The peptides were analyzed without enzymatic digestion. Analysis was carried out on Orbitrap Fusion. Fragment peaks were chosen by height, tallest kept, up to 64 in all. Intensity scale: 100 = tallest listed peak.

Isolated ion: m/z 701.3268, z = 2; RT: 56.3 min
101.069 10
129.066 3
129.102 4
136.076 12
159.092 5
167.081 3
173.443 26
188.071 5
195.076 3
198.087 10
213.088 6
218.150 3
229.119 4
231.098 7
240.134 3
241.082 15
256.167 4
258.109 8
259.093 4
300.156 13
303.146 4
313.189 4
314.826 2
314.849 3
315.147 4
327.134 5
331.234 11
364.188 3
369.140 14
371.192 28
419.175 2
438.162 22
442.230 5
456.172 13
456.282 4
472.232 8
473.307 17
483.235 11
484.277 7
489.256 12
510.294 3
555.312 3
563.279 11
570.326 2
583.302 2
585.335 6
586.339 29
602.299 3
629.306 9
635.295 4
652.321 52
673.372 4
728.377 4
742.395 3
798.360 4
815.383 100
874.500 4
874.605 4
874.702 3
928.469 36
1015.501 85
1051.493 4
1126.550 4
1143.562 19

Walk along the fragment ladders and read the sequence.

The uncharged mass of the precursor at m/z 701.3268 (2+) is 1400.639 Da.

y ions: C-terminus first, starting mass water plus a proton (19.018):
y? 489.256: +470.238 = a gap, left open
y? 652.321: +163.065 = Y
y? 815.383: +163.062 = Y
y? 928.469: +113.086 = L/I
y? 1015.501: +87.032 = S
y? 1143.562: +128.061 = Q
How far from the last y ion to MH+? 258.08 = tentatively E + E

Partial sequence: <gap 258.08>QSLYY<gap 470.238>. Mass does not tell L from I, so L stands for either.

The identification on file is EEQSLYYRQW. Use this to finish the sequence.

258.08 Da is EE, whose residues add up to 258.085.
470.238 Da is RQW, whose residues add up to 470.239.
The whole peptide comes to 1400.636 Da, against 1400.639 measured.

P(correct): 99%
Assignments: 136.076: immonium Y, 159.092: immonium W, 231.098: a2, 241.082: b2-H2O, 258.109: int. EQ, 259.093: b2, 315.147: y2-H2O, 327.134: int. YY, 364.188: int. SLY, 369.140: b3-H2O, 456.172: b4-H2O, 472.232: y3-NH3, 483.235: int. YYR, 489.256: y3, 563.279: y8-H2O²⁺, 635.295: y4-NH3, 652.321: y4, 798.360: y5-NH3, 815.383: y5, 928.469: y6, 1015.501: y7, 1051.493: b8-H2O, 1143.562: y8